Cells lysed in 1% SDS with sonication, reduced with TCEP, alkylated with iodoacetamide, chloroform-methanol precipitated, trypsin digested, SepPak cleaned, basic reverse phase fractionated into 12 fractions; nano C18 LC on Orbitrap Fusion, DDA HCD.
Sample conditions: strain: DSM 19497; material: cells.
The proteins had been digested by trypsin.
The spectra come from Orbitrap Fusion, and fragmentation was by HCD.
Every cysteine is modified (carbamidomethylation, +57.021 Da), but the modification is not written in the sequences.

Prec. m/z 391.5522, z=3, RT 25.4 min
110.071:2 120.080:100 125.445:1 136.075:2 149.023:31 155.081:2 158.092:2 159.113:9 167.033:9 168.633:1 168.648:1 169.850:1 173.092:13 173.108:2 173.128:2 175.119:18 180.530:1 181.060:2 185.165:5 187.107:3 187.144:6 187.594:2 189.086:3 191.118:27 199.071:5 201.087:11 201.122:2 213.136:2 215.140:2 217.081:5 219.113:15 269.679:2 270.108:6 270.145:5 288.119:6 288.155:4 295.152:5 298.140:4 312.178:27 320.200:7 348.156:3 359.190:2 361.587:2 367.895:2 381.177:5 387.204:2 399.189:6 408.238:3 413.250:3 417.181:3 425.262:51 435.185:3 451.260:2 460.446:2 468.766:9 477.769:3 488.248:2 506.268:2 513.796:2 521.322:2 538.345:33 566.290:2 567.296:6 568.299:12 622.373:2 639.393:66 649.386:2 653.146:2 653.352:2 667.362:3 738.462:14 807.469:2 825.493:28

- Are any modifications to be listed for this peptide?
  No.

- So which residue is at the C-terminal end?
  Arginine, i.e. R.

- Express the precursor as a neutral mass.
  1171.635 Da, from (m/z − 1.00728) × 3.

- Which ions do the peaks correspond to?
  175.119 (y(1)); 312.178 (y(2)); 425.262 (y(3)); 213.136 (y(3)^2+); 538.345 (y(4)); 269.679 (y(4)^2+); 639.393 (y(5)); 320.200 (y(5)^2+); 738.462 (y(6)); 825.493 (y(7)); 413.250 (y(7)^2+); 477.769 (y(8)^2+); 219.113 (b(2)); 348.156 (b(3)); 435.185 (b(4)); 158.092 (y(1)-NH3); 295.152 (y(2)-NH3); 408.238 (y(3)-NH3); 521.322 (y(4)-NH3); 468.766 (y(8)-H2O^2+); 417.181 (b(4)-H2O); 191.118 (a(2)); 159.113 (internal-SV-CO); 173.092 (internal-AE-CO); 173.128 (internal-VT-CO); 187.107 (internal-SV); 187.144 (internal-TI-CO); 189.086 (internal-ES-CO); 199.071 (internal-ES-H2O); 201.087 (internal-AE); 201.122 (internal-VT); 215.140 (internal-TI); 217.081 (internal-ES); 270.108 (internal-AES-H2O); 270.145 (internal-SVT-H2O); 288.119 (internal-AES); 288.155 (internal-SVT); 110.071 (imm H); 120.080 (imm F)

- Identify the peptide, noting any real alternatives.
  {"FAESVTIIHR": "almost certain"}

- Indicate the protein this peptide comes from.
  Thioredoxin reductase (trxB, A0A0D8FW26), residues 177 to 186.

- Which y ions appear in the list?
  y1, y2, y3, y4, y5, y6, y7 and y8.

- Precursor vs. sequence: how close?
  Theoretical m/z 391.5523; mass error -0.2 ppm.